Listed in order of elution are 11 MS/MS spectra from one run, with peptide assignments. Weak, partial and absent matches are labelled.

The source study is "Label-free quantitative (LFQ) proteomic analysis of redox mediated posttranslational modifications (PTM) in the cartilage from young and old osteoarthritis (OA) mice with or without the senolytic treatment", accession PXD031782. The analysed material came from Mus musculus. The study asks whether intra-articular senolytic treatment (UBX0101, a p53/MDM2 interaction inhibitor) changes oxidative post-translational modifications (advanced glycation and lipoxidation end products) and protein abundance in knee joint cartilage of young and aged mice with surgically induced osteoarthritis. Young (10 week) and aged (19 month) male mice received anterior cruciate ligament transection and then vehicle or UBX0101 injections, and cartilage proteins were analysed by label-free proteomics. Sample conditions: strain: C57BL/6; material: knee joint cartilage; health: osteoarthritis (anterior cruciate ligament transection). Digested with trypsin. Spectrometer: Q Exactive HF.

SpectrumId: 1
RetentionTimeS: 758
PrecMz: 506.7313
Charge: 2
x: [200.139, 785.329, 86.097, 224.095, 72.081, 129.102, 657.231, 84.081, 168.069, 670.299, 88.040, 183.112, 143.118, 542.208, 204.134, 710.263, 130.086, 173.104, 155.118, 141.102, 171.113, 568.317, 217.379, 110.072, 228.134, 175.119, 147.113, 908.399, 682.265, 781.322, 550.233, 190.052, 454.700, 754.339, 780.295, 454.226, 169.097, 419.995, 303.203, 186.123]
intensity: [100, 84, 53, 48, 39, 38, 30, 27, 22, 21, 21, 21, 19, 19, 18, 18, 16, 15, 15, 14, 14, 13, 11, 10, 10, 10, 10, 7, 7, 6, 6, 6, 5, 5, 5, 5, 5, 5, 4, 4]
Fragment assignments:
  147.113 y1 +K
  204.134 y2 +G
  303.203 y3 +V
  454.226 y4 +E[+21.9819]
  670.299 y6 +SE
  785.329 y7 +D
  228.134 b2 +NI
  710.263 b6
  129.102 y1-H2O
  130.086 y1-NH3
  186.123 y2-H2O
  542.208 b5-NH3
  200.139 a2
  682.265 a6
  72.081 Imm-V
  84.081 Imm-K-NH3
  86.097 Imm-L/I
  88.040 Imm-D
Interpretation: NIDSEEVGK with a sodium ion in place of a proton (+21.982 Da); the site is not settled [probable, 90%]

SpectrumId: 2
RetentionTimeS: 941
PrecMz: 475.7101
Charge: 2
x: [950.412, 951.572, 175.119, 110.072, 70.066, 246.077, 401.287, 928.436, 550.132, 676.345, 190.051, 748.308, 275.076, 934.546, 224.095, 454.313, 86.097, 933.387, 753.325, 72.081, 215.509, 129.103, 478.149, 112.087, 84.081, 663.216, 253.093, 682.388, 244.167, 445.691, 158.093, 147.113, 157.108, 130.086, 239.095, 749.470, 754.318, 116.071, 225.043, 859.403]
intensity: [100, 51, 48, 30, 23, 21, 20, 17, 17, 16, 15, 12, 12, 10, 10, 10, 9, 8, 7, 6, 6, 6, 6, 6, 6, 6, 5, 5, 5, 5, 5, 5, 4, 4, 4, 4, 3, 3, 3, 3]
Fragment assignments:
  175.119 y1 +R
  401.287 y3 +LL
  676.345 y5 +C[+57.0215]D
  275.076 b2 +HD[+21.9819]
  550.132 b4 +C[+57.0215]D
  663.216 b5 +L
  157.108 y1-H2O
  158.093 y1-NH3
  950.412 precursor
  86.097 Imm-L/I
  110.072 Imm-H
  112.087 Imm-R-NH3
Interpretation: HDC[+57.0215]DLLR, carrying a sodium ion in place of a proton (+21.982 Da) at an undetermined site [probable, 90%]

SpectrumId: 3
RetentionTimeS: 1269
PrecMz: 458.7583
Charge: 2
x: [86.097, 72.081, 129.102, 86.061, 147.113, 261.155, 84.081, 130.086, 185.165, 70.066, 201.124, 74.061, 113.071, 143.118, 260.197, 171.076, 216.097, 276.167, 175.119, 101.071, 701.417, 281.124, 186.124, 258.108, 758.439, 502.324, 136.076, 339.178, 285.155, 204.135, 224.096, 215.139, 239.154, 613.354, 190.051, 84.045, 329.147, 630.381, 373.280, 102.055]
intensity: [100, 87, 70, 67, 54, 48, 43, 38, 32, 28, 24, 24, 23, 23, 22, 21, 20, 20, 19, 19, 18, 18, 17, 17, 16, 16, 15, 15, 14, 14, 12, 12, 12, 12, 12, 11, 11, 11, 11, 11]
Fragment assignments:
  147.113 y1 +K
  260.197 y2 +L
  373.280 y3 +L
  502.324 y4 +E
  630.381 y5 +Q
  701.417 y6 +A
  758.439 y7 +G
  216.097 b2 +[+57.0215]-TG
  129.102 y1-H2O
  130.086 y1-NH3
  613.354 y5-NH3
  329.147 internal-AQE
  74.061 Imm-T
  84.045 Imm-E-H2O
  84.081 Imm-K-NH3
  86.097 Imm-L/I
  101.071 Imm-Q
  102.055 Imm-E
Interpretation: [+57.0215]-TGAQELLK [favoured, 75%]; another sequence or form [outside chance, 25%]

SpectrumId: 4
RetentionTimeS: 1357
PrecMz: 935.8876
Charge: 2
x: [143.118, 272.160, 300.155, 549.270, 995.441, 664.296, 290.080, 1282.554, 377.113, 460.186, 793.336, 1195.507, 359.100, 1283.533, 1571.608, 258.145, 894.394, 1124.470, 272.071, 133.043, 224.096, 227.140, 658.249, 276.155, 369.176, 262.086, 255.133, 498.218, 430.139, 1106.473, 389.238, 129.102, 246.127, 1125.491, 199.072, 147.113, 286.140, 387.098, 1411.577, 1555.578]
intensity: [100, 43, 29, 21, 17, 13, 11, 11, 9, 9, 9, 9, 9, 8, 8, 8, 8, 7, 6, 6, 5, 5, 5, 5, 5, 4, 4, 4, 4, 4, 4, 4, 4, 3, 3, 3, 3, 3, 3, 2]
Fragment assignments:
  147.113 y1 +K
  276.155 y2 +E
  389.238 y3 +I
  549.270 y4 +C[+57.0215]
  664.296 y5 +D
  793.336 y6 +E
  894.394 y7 +T
  995.441 y8 +T
  498.218 y8^2+
  1124.470 y9 +E
  1195.507 y10 +A
  1282.554 y11 +S
  1411.577 y12 +E
  1571.608 y13 +C[+57.0215]
  300.155 b2 +[+57.0215]-IE
  460.186 b3 +C[+57.0215]
  129.102 y1-H2O
  258.145 y2-H2O
  1106.473 y9-H2O
  658.249 b5-H2O
  143.118 a1
  272.160 a2
  262.086 internal-EC[+57.0215]-CO
  272.071 internal-EC[+57.0215]-H2O
  290.080 internal-EC[+57.0215]
  359.100 internal-C[+57.0215]ES-H2O
  377.113 internal-C[+57.0215]ES
  133.043 Imm-C(cam)
Interpretation: [+57.0215]-IEC[+57.0215]ESAETTEDC[+57.0215]IEK [favoured, 65%]; IE[+57.0215]C[+57.0215]ESAETTEDC[+57.0215]IEK [outside chance, 5%]; another sequence or form [outside chance, 30%]
The fragments leave the site open.

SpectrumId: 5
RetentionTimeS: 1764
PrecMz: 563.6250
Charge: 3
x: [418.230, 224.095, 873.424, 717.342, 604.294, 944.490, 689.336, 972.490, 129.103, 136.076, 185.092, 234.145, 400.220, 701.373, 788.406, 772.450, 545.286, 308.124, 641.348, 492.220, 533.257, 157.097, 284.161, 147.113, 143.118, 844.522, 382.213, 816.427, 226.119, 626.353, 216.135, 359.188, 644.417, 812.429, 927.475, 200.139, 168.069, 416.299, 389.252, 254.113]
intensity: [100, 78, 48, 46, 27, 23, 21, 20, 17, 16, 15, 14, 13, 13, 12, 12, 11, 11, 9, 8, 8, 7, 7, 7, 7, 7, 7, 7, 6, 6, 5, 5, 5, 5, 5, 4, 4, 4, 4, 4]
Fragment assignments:
  147.113 y1 +K
  234.145 y2 +S
  418.230 y4 +PS
  533.257 y5 +D
  604.294 y6 +A
  492.220 b3 +[+57.0215]-DYR
  873.424 b7
  972.490 b8 +V
  129.103 y1-H2O
  216.135 y2-H2O
  400.220 y4-H2O
  308.124 a2
  944.490 a8
  157.097 internal-VG
  185.092 internal-PS
  226.119 internal-PQ
  545.286 internal-YRPQ
  136.076 Imm-Y
Interpretation: [+57.0215]-DYRPQVGVIADPSSK [favoured, 70%]; another sequence or form [outside chance, 30%]

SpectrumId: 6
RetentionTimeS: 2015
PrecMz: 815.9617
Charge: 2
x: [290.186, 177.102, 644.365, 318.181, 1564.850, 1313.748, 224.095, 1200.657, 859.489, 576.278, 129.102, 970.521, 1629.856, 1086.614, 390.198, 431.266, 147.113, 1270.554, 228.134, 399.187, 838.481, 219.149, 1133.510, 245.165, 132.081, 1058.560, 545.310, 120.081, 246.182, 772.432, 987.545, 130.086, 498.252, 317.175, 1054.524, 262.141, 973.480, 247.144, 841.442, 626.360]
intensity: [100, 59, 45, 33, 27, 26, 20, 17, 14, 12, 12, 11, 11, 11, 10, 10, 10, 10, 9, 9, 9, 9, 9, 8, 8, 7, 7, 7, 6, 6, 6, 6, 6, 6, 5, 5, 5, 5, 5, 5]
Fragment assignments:
  147.113 y1 +K
  246.182 y2 +V
  859.489 y8
  1086.614 y10 +VQ
  1200.657 y11 +N
  1313.748 y12 +L
  318.181 b2 +[+57.0215]-FI
  431.266 b3 +L
  545.310 b4 +N
  772.432 b6 +VQ
  129.102 y1-H2O
  130.086 y1-NH3
  626.360 b5-H2O
  177.102 a1
  290.186 a2
  228.134 internal-LN
  399.187 internal-PTAE
  498.252 internal-PTAEV
  120.081 Imm-F
Interpretation: [+57.0215]-FILNVQSKPTAEVK [favoured, 70%]; another sequence or form [outside chance, 30%]

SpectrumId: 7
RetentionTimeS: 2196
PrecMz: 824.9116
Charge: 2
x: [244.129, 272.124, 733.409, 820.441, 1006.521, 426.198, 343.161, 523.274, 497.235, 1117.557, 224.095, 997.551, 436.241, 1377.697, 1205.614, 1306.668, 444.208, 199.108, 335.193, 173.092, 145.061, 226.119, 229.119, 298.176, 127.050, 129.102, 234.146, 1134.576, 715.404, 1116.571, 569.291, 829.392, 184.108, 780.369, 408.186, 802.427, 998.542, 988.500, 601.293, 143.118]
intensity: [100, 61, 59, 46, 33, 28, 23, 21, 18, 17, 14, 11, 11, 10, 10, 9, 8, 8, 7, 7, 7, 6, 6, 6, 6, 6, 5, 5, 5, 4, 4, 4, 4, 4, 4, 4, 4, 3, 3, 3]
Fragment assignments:
  234.146 y2 +SK
  335.193 y3 +T
  436.241 y4 +T
  523.274 y5 +S
  733.409 y7 +PL
  820.441 y8 +S
  1006.521 y9 +W
  1134.576 y10 +Q
  1205.614 y11 +A
  1306.668 y12 +T
  1377.697 y13 +A
  272.124 b2 +[+57.0215]-DV
  343.161 b3 +A
  444.208 b4 +T
  829.392 b7 +AQW
  129.102 y1-H2O
  715.404 y7-H2O
  802.427 y8-H2O
  988.500 y9-H2O
  1116.571 y10-H2O
  1117.557 y10-NH3
  426.198 b4-H2O
  497.235 b5-H2O
  145.061 a1
  244.129 a2
  173.092 internal-AT
  298.176 internal-SPL
Interpretation: [+57.0215]-DVATAQWSPLSTTSK [favoured, 70%]; another sequence or form [outside chance, 30%]

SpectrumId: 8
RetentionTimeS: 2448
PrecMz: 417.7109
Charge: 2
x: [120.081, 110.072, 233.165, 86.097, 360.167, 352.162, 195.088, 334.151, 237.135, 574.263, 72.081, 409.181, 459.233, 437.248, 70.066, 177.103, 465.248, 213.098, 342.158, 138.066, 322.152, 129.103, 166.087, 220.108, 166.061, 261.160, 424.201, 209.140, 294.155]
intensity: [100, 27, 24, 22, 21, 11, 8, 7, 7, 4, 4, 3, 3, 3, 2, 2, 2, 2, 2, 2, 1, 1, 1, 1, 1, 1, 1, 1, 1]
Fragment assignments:
  166.087 y1 +F
  360.167 y3 +HG
  459.233 y4 +V
  574.263 y5 +D
  261.160 b2 +FL
  342.158 y3-H2O
  233.165 a2
  195.088 internal-HG
  209.140 internal-VH-CO
  237.135 internal-VH
  294.155 internal-VHG
  352.162 internal-DVH
  409.181 internal-DVHG
  465.248 internal-LDVH
  72.081 Imm-V
  86.097 Imm-L/I
  110.072 Imm-H
  120.081 Imm-F
Interpretation: FLDVHGF [uncertain, 55%]; another sequence or form [uncertain, 45%]

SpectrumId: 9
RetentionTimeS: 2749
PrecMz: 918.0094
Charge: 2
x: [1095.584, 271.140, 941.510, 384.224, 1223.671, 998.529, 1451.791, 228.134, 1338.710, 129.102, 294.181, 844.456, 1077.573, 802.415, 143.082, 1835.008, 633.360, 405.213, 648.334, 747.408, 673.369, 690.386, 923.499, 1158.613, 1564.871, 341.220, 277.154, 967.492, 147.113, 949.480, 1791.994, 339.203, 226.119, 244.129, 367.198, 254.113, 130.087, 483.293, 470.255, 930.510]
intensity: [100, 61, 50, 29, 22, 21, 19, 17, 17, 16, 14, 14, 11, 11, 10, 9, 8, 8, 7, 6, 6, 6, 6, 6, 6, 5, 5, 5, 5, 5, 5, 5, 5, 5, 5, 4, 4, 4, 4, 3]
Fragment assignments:
  147.113 y1 +K
  294.181 y2 +F
  633.360 y5 +PIE
  690.386 y6 +G
  747.408 y7 +G
  844.456 y8 +P
  941.510 y9 +P
  998.529 y10 +G
  1095.584 y11 +P
  1223.671 y12 +K
  1338.710 y13 +D
  1451.791 y14 +L
  1564.871 y15 +I
  143.082 b1 +[+43.0058]-V
  271.140 b2 +Q
  384.224 b3 +I
  129.102 y1-H2O
  130.087 y1-NH3
  277.154 y2-NH3
  405.213 y3-H2O
  923.499 y9-H2O
  1077.573 y11-H2O
  254.113 b2-NH3
  367.198 b3-NH3
  1835.008 precursor
  244.129 internal-DK
Interpretation: [+43.0058]-VQILDKPGPPGGPIEFK [probable, 90%]

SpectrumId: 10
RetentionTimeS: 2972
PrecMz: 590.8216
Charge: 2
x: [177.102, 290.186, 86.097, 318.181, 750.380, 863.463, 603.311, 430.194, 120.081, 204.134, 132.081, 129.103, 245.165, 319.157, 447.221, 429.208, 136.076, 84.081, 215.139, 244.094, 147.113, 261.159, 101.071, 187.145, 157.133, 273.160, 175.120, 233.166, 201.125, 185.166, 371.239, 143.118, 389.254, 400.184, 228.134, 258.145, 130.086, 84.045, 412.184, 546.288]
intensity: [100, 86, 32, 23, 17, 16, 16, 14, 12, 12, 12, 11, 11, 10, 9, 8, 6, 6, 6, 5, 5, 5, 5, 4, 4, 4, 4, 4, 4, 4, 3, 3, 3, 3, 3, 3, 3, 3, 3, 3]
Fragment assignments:
  147.113 y1 +K
  204.134 y2 +G
  447.221 y4 +QD
  546.288 y5 +V
  603.311 y6 +G
  750.380 y7 +F
  863.463 y8 +L
  318.181 b2 +[+57.0215]-FL
  129.103 y1-H2O
  130.086 y1-NH3
  429.208 y4-H2O
  430.194 y4-NH3
  177.102 a1
  290.186 a2
  228.134 internal-VQ
  233.166 internal-LF-CO
  244.094 internal-QD
  261.159 internal-LF
  400.184 internal-GVQD
  84.045 Imm-Q-NH3
  84.081 Imm-K-NH3
  86.097 Imm-L/I
  101.071 Imm-Q
  120.081 Imm-F
Interpretation: [+57.0215]-FLLFGVQDGK [favoured, 70%]; another sequence or form [outside chance, 30%]

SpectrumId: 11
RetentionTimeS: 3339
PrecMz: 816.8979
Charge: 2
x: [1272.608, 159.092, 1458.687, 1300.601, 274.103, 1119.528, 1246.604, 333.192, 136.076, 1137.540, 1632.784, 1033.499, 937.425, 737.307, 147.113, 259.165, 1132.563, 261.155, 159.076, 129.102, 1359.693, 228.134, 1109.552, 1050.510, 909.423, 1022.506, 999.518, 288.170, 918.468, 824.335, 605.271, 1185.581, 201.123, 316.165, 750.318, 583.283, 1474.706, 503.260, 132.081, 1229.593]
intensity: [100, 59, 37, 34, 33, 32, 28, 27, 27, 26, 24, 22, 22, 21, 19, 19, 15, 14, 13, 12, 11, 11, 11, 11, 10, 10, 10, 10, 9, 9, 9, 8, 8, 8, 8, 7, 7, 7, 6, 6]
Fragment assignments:
  147.113 y1 +K
  333.192 y2 +W
  583.283 y4 +SY
  1033.499 y8
  1132.563 y9 +V
  1246.604 y10 +N
  1359.693 y11 +L
  1474.706 y12 +D
  159.076 b2 +SA
  274.103 b3 +D
  737.307 b7
  824.335 b8 +S
  937.425 b9 +I
  1050.510 b10 +I
  1137.540 b11 +S
  1300.601 b12 +Y
  129.102 y1-H2O
  316.165 y2-NH3
  1119.528 b11-H2O
  909.423 a9
  1022.506 a10
  1109.552 a11
  1272.608 a12
  1632.784 precursor
  201.123 internal-SI
  228.134 internal-LN
  136.076 Imm-Y
  159.092 Imm-W
Interpretation: SADLNVDSIISYWK and a sodium ion in place of a proton (+21.982 Da), position not fixed by the fragments [probable, 90%]